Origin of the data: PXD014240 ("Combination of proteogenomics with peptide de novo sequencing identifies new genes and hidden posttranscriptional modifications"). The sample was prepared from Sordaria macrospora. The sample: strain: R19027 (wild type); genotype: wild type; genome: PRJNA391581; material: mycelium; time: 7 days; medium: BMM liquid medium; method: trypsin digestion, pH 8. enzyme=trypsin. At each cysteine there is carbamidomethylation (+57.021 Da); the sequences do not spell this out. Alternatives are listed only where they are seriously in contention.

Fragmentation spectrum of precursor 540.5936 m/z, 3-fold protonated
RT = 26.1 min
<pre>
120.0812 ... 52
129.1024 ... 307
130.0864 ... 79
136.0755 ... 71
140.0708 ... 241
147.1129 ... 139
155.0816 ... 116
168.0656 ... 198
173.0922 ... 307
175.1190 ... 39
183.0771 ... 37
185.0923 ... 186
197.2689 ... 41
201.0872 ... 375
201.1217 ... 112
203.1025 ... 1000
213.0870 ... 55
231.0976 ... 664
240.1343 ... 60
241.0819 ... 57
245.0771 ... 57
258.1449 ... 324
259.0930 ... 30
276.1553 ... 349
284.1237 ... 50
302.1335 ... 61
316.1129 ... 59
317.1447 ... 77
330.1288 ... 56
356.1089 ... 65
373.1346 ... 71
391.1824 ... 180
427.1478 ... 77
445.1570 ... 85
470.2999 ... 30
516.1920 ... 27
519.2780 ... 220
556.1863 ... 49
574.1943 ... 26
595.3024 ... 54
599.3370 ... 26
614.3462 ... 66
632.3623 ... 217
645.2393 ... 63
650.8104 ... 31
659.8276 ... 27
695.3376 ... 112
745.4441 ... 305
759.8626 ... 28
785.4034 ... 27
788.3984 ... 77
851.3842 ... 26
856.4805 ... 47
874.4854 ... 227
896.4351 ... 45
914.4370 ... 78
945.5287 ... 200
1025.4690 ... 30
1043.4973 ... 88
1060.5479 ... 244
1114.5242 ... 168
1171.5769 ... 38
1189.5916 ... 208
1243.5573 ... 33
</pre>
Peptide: TEAEEDAELLKDEK
Estimated confidence: 0.99
Mods: none
Formula: C67H110N16O30
Theoretical neutral mass: 1618.7574 Da
Precursor error: +1.0 ppm
Share of listed intensity explained: 74%
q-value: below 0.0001
Precursor neutral mass: 1618.759 Da
Order not shown by the fragments: none
Fragment assignments: y1-18 (129.1024), y1-17 (130.0864), y1 (147.1129), int EA-28 (173.0922), int EA-18 (183.0771), int EA (201.0872), a2 (203.1025), b2-18 (213.0870), b2 (231.0976), int EE-18 (241.0819), int ED (245.0771), y2-18 (258.1449), int EE (259.0930), y2 (276.1553), b3-18 (284.1237), b3 (302.1335), int EDA (316.1129), int EAE (330.1288), y3 (391.1824), int AEED (445.1570), int LLKD (470.2999), y4 (519.2780), y10^2+ (595.3024), y5-18 (614.3462), y5 (632.3623), y11-18^2+ (650.8104), y11^2+ (659.8276), y12^2+ (695.3376), y6 (745.4441), y13^2+ (759.8626), y7-18 (856.4805), y7 (874.4854), y8 (945.5287), y9 (1060.5479), y10-18 (1171.5769), y10 (1189.5916)